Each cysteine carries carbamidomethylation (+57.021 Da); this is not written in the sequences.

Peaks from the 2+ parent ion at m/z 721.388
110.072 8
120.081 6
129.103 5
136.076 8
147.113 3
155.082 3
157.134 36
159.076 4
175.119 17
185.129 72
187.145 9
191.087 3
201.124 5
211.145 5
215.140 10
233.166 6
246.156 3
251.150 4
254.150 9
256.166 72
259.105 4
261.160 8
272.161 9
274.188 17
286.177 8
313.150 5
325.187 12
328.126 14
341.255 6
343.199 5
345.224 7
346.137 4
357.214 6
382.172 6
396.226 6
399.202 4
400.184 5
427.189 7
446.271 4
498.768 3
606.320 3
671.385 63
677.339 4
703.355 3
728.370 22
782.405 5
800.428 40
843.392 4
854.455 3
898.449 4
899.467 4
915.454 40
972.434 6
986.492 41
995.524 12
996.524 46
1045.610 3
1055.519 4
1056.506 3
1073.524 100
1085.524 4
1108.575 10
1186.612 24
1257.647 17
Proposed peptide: ALALSADEPQTAVR (0.99)
Matched intensity: 66% | Backbone bonds with an ion: 11 of 13 | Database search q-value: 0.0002 | Organism: Streptomyces rimosus
Peaks accounted for:
110.072 8 unassigned
120.081 6 unassigned
129.103 5 unassigned
136.076 8 unassigned
147.113 3 unassigned
155.082 3 unassigned
157.134 36 a2
159.076 4 int(SA)
175.119 17 y1
185.129 72 b2
187.145 9 unassigned
191.087 3 unassigned
201.124 5 int(LS)
211.145 5 unassigned
215.140 10 unassigned
233.166 6 unassigned
246.156 3 unassigned
251.150 4 unassigned
254.150 9 int(ALS-H2O)
256.166 72 b3
259.105 4 unassigned
261.160 8 unassigned
272.161 9 int(ALS)
274.188 17 y2
286.177 8 unassigned
313.150 5 unassigned
325.187 12 unassigned
328.126 14 unassigned
341.255 6 unassigned
343.199 5 int(ALSA)
345.224 7 y3
346.137 4 unassigned
357.214 6 unassigned
382.172 6 unassigned
396.226 6 unassigned
399.202 4 unassigned
400.184 5 unassigned
427.189 7 unassigned
446.271 4 y4
498.768 3 unassigned
606.320 3 unassigned
671.385 63 y6
677.339 4 unassigned
703.355 3 unassigned
728.370 22 unassigned
782.405 5 unassigned
800.428 40 y7
843.392 4 unassigned
854.455 3 unassigned
898.449 4 unassigned
899.467 4 unassigned
915.454 40 y8
972.434 6 unassigned
986.492 41 y9
995.524 12 unassigned
996.524 46 unassigned
1045.610 3 unassigned
1055.519 4 y10-H2O
1056.506 3 y10-NH3
1073.524 100 y10
1085.524 4 unassigned
1108.575 10 unassigned
1186.612 24 y11
1257.647 17 y12

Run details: Sample species: Streptomyces rimosus subsp. rimosus. The sample: material: cells. The protease here was trypsin. Instrument: Q Exactive HF. The software merged each recognised isotope cluster into one peak at charge 1.